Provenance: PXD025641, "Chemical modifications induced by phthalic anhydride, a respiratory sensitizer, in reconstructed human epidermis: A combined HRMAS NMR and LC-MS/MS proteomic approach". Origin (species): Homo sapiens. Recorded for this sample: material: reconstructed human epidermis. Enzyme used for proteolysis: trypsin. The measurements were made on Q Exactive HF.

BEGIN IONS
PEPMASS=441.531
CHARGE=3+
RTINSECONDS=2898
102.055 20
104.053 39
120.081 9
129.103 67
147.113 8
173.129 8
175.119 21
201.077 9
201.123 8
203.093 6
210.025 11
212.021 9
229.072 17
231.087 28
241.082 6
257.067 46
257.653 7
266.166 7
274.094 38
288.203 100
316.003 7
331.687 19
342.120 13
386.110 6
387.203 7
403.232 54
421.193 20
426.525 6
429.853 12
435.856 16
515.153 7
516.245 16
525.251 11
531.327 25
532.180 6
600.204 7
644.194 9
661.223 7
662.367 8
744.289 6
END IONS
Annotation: no ion series assigned
Call: unassigned
Observed mass: 1321.571 Da